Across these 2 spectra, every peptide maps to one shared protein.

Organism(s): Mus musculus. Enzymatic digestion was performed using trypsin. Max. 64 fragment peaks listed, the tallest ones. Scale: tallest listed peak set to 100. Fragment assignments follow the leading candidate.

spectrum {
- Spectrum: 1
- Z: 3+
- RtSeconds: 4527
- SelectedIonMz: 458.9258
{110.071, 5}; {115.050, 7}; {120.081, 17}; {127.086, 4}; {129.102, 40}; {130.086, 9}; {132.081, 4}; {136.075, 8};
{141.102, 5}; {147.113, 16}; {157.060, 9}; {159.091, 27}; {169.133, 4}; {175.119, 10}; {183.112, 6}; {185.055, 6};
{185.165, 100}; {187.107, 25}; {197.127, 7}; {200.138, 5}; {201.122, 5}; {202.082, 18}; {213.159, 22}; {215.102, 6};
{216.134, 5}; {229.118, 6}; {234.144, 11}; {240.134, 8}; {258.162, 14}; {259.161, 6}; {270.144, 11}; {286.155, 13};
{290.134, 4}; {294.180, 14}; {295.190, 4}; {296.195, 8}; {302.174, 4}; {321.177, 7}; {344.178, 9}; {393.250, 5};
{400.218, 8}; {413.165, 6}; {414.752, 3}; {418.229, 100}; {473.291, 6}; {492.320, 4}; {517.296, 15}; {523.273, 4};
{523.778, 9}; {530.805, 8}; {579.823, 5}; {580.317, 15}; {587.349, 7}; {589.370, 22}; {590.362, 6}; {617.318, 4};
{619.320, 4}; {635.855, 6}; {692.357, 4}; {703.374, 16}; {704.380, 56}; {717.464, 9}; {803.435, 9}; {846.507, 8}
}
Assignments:
ion	m/z
y1 +K	147.113
y2 +F	294.180
y3 +V	393.250
y3^2	197.127
y4 +V	492.320
y5 +P	589.370
y5^2	295.190
y6 +K	717.464
y7 +E	846.507
y8^2 +V	473.291
y9^2 +D	530.805
y10^2 +L	587.349
b2 +SN	202.082
y1-H2O	129.102
y1-NH3	130.086
y7-H2O^2	414.752
y11-NH3^2	635.855
b2-NH3	185.055
b4-NH3	413.165
internal PVV	296.195
immonium F	120.081
ID: SNLDVEKPVVFK
Reliability: very strong, 99%

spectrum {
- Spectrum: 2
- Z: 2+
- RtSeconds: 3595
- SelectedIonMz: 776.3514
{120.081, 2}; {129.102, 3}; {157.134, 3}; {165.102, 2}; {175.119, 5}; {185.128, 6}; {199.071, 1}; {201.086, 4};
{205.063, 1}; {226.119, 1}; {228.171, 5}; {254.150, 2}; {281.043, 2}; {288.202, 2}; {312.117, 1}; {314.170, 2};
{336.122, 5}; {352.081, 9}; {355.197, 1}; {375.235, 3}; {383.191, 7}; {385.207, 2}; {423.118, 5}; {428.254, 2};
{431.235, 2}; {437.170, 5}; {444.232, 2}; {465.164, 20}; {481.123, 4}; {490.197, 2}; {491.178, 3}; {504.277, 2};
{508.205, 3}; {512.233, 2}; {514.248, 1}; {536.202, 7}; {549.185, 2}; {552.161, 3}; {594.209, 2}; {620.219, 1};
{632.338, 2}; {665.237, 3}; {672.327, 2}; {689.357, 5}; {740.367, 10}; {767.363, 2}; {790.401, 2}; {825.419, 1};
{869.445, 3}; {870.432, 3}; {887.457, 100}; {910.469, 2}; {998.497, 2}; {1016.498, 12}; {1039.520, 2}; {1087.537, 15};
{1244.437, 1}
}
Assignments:
ion	m/z
y1 +R	175.119
y2 +L	288.202
y3 +S	375.235
y4 +E	504.277
y5 +Q	632.338
y6 +G	689.357
y7 +T	790.401
y8 +P	887.457
y8^2	444.232
y9 +E	1016.498
y10 +A	1087.537
b2 +LA	185.128
b3 +C[Trioxidation]	336.122
b4 +E	465.164
b5 +A	536.202
b6 +E	665.237
y6-NH3	672.327
y8-H2O	869.445
y8-NH3	870.432
y9-H2O	998.497
a2	157.134
a4	437.170
a5	508.205
internal EA	201.086
internal C[Trioxidation]E	281.043
internal AC[Trioxidation]E	352.081
internal AC[Trioxidation]EA	423.118
internal C[Trioxidation]EAE	481.123
ID: LAC[Trioxidation]EAEPTGQESLR
Reliability: strong, 90%

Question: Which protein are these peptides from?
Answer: Integrin alpha-D (Itgad, Q3V0T4).

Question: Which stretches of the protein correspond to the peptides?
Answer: SNLDVEKPVVFK (27-38), LACEAEPTGQESLR (850-863).

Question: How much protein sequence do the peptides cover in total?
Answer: Together they cover 26 out of 1168 residues (2%).